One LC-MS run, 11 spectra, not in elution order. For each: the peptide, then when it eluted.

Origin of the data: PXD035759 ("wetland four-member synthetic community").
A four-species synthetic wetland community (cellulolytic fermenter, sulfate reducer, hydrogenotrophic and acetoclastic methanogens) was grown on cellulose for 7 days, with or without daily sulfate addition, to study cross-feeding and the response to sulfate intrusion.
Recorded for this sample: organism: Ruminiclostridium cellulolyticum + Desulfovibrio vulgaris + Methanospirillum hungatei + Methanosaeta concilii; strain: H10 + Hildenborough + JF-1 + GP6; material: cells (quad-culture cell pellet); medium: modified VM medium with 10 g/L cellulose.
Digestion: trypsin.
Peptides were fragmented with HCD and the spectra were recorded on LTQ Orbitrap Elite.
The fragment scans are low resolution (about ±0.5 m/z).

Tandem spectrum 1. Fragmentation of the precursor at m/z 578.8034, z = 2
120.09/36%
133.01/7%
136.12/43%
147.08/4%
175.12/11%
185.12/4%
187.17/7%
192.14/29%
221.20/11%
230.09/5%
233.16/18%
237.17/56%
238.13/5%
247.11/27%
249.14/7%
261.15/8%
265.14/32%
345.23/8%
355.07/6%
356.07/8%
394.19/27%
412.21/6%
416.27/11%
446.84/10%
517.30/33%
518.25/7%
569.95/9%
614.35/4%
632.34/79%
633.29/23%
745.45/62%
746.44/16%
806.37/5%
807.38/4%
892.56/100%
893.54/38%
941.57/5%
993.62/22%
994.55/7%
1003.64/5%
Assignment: YTFIDTAGIR 99%
Interpreted peaks: 120.09 -> F immonium | 175.12 -> y1 | 237.17 -> a2 | 247.11 -> b2-18 | 265.14 -> b2 | 345.23 -> y3 | 394.19 -> b3-18 | 412.21 -> b3 | 416.27 -> y4 | 446.84 -> y8(2+) | 517.30 -> y5 | 518.25 -> y5 13C | 569.95 -> precursor-18(2+) | 614.35 -> y6-18 | 632.34 -> y6 | 633.29 -> y6 13C | 745.45 -> y7 | 746.44 -> y7 13C | 892.56 -> y8 | 893.54 -> y8 13C | 993.62 -> y9 | 994.55 -> y9 13C
RT: 35.7 min

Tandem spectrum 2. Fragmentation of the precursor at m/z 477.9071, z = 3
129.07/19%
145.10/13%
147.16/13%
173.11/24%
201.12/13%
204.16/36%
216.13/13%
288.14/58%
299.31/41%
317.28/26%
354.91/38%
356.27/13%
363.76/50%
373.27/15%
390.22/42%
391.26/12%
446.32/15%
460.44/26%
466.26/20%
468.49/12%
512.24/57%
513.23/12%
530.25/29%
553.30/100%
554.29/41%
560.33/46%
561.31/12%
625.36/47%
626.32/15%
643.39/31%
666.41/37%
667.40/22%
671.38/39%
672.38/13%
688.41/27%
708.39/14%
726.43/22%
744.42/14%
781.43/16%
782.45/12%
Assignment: EERDITQNELGK 99%
Interpreted peaks: 129.07 -> y1-18 | 147.16 -> y1 | 204.16 -> y2 | 299.31 -> y3-18 | 317.28 -> y3 | 363.76 -> b6-18(2+) | 446.32 -> y4 | 512.24 -> b4-18 | 530.25 -> b4 | 560.33 -> y5 | 561.31 -> y5 13C | 625.36 -> b5-18 | 643.39 -> b5 or b11(2+) | 688.41 -> y6 | 744.42 -> b6
RT: 14.5 min

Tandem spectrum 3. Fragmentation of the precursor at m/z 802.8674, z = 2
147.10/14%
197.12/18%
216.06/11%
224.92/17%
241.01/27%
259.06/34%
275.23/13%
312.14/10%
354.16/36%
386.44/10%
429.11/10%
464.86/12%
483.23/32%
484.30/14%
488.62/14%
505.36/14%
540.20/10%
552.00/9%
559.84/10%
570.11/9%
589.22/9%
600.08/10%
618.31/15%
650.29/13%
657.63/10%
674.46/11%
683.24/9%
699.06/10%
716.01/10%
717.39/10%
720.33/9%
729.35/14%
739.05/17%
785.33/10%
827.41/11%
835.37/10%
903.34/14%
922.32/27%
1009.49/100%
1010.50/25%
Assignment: (pyro)-QLEEISSDNTTEQK 99%
Interpreted peaks: 147.10 -> y1 | 197.12 -> a2 | 275.23 -> y2 | 354.16 -> b3 | 483.23 -> b4 | 484.30 -> b4 13C | 505.36 -> y4 or y9(2+) | 683.24 -> b6 | 720.33 -> y6 | 835.37 -> y7 | 922.32 -> y8 | 1009.49 -> y9 | 1010.50 -> y9 13C
RT: 29.8 min

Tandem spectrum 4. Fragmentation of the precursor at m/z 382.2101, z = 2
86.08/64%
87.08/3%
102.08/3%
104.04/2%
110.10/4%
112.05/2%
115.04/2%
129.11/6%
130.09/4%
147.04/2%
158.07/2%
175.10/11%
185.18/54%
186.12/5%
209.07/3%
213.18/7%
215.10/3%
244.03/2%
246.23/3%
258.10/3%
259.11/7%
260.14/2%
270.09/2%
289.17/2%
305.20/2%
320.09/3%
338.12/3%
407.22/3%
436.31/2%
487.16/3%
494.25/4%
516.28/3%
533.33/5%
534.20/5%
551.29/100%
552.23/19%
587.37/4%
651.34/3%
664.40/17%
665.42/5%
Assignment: VIGSMTR 99%
Interpreted peaks: 86.08 -> L/I immonium | 104.04 -> M immonium | 158.07 -> y1-17 | 175.10 -> y1 | 185.18 -> a2 | 213.18 -> b2 | 259.11 -> y2-17 | 407.22 -> y3 | 494.25 -> y4 | 533.33 -> y5-18 | 551.29 -> y5 | 552.23 -> y5 13C | 664.40 -> y6 | 665.42 -> y6 13C
RT: 11.3 min

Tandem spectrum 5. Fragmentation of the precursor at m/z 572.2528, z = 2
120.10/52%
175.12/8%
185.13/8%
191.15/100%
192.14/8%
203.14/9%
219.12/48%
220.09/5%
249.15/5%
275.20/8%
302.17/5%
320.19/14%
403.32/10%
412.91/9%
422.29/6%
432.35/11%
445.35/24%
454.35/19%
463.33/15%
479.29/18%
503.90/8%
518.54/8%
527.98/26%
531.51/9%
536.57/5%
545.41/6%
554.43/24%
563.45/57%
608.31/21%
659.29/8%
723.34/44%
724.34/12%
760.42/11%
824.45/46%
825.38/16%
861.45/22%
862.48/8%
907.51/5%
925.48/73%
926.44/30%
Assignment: AFTTDEGM(ox)QK 99%
Interpreted peaks: 120.10 -> F immonium | 191.15 -> a2 | 219.12 -> b2 | 275.20 -> y2 | 302.17 -> b3-18 | 320.19 -> b3 | 403.32 -> b4-18 | 412.91 -> y7(2+) | 422.29 -> y3 | 454.35 -> y8-18(2+) | 463.33 -> y8(2+) | 479.29 -> y4 | 527.98 -> y9-18(2+) | 563.45 -> precursor-18(2+) | 608.31 -> y5 | 723.34 -> y6 | 724.34 -> y6 13C | 824.45 -> y7 | 825.38 -> y7 13C | 907.51 -> y8-18 | 925.48 -> y8 | 926.44 -> y8 13C
RT: 11.0 min

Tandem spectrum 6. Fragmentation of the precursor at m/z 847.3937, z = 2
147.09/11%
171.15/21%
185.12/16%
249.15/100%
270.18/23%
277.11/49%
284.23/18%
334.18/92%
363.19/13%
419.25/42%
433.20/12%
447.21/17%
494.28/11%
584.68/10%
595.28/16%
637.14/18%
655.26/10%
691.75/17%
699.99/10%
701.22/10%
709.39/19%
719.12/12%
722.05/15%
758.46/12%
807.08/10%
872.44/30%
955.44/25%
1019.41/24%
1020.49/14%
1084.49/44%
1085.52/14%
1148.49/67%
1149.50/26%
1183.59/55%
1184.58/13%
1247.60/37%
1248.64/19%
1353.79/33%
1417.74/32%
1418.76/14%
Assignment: YLGLVEM(ox)YNTMTDK 99%
Interpreted peaks: 147.09 -> y1 | 249.15 -> a2 | 277.11 -> b2 | 334.18 -> b3 | 363.19 -> y3 | 419.25 -> a4 | 447.21 -> b4 | 494.28 -> y4 | 595.28 -> y5 | 709.39 -> y6 | 872.44 -> y7 | 1019.41 -> y8 | 1020.49 -> y8 13C | 1148.49 -> y9 | 1149.50 -> y9 13C | 1183.59 -> b10-17 | 1184.58 -> b10-17 13C | 1247.60 -> y10 | 1248.64 -> y10 13C | 1417.74 -> y12 | 1418.76 -> y12 13C
RT: 41.0 min

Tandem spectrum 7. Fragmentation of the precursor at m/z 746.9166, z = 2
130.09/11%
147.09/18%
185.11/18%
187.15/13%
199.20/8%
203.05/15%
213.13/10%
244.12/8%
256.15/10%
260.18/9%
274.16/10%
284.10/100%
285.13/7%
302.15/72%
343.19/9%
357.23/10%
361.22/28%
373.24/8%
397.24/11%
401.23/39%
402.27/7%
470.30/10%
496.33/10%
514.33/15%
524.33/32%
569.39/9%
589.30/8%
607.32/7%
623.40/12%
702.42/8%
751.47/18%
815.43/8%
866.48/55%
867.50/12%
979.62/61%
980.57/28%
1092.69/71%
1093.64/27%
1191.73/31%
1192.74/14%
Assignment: DSVVLLDQVYTIK 99%
Interpreted peaks: 130.09 -> y1-17 | 147.09 -> y1 | 185.11 -> b2-18 | 203.05 -> b2 | 260.18 -> y2 | 274.16 -> a3 | 284.10 -> b3-18 | 302.15 -> b3 | 343.19 -> y3-18 | 361.22 -> y3 | 373.24 -> a4 | 401.23 -> b4 | 402.27 -> b4 13C | 496.33 -> b5-18 | 514.33 -> b5 | 524.33 -> y4 | 623.40 -> y5 | 751.47 -> y6 | 866.48 -> y7 | 867.50 -> y7 13C | 979.62 -> y8 | 980.57 -> y8 13C | 1092.69 -> y9 | 1093.64 -> y9 13C | 1191.73 -> y10 | 1192.74 -> y10 13C
RT: 49.6 min

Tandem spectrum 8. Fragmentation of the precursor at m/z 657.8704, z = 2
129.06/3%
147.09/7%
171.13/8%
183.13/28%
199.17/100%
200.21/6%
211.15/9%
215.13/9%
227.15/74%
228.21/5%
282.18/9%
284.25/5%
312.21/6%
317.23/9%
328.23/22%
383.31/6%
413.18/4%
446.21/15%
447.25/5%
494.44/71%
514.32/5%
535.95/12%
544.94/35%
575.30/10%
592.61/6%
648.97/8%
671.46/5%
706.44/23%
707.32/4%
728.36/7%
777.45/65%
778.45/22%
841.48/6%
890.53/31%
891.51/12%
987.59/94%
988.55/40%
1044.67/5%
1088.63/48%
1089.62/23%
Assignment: LITPIAMEEGLK 99%
Interpreted peaks: 129.06 -> y1-18 | 147.09 -> y1 | 199.17 -> a2 | 227.15 -> b2 | 317.23 -> y3 | 328.23 -> b3 | 446.21 -> y4 | 447.25 -> y4 13C | 494.44 -> y9(2+) | 535.95 -> y10-18(2+) | 544.94 -> y10(2+) | 575.30 -> y5 | 648.97 -> precursor-18(2+) | 706.44 -> y6 | 707.32 -> y6 13C | 777.45 -> y7 | 778.45 -> y7 13C | 841.48 -> a8 | 890.53 -> y8 | 891.51 -> y8 13C | 987.59 -> y9 | 988.55 -> y9 13C | 1088.63 -> y10 | 1089.62 -> y10 13C
RT: 43.0 min

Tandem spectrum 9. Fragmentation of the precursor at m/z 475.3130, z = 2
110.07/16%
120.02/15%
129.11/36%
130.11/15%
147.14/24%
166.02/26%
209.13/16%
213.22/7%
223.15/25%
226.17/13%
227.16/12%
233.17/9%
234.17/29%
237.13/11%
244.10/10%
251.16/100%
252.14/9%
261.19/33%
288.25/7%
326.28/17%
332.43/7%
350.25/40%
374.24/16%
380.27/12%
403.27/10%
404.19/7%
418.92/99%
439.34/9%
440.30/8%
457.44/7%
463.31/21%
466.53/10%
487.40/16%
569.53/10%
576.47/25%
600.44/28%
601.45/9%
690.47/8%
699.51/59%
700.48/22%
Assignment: LHVILINK 99%
Interpreted peaks: 110.07 -> H immonium | 129.11 -> y1-18 | 147.14 -> y1 | 223.15 -> a2 | 233.17 -> b2-18 | 244.10 -> y4(2+) or y2-17 | 251.16 -> b2 | 261.19 -> y2 | 332.43 -> b3-18 | 350.25 -> b3 | 374.24 -> y3 | 418.92 -> y7(2+) | 463.31 -> b4 | 466.53 -> precursor-18(2+) | 487.40 -> y4 | 576.47 -> b5 | 600.44 -> y5 | 601.45 -> y5 13C | 699.51 -> y6 | 700.48 -> y6 13C
RT: 25.7 min

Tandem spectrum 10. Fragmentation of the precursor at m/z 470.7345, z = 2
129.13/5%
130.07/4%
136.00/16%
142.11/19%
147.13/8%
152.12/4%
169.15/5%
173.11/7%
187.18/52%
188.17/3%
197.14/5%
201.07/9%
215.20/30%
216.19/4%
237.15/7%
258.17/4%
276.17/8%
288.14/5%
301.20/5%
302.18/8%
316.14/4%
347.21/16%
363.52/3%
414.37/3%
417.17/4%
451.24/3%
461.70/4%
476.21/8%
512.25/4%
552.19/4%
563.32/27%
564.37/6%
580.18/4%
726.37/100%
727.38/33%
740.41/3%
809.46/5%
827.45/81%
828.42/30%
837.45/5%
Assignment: ITYSEAEK 99%
Interpreted peaks: 129.13 -> y1-18 | 136.00 -> Y immonium | 147.13 -> y1 | 187.18 -> a2 | 197.14 -> b2-18 | 215.20 -> b2 | 258.17 -> y2-18 | 276.17 -> y2 | 347.21 -> y3 | 414.37 -> y7(2+) | 476.21 -> y4 | 563.32 -> y5 | 564.37 -> y5 13C | 726.37 -> y6 | 727.38 -> y6 13C | 809.46 -> y7-18 | 827.45 -> y7 | 828.42 -> y7 13C
RT: 11.6 min

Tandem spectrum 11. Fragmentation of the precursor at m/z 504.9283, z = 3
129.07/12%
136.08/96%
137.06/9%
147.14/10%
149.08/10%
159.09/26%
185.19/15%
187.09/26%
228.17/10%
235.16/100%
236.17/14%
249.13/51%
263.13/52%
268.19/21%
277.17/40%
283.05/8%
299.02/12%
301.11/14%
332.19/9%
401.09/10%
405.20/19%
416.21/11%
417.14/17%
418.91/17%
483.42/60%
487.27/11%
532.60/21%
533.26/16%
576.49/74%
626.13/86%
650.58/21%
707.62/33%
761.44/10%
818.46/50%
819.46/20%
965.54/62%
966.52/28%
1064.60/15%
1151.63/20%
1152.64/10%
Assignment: VYVSVFGNDEQKK 99%
Interpreted peaks: 136.08 -> Y immonium | 147.14 -> y1 | 235.16 -> a2 | 263.13 -> b2 | 483.42 -> y8(2+) | 533.26 -> y9(2+) | 576.49 -> y10(2+) | 626.13 -> y11(2+) | 707.62 -> y12(2+) | 761.44 -> y6 | 818.46 -> y7 | 819.46 -> y7 13C | 965.54 -> y8 | 966.52 -> y8 13C | 1064.60 -> y9 | 1151.63 -> y10 | 1152.64 -> y10 13C
RT: 24.1 min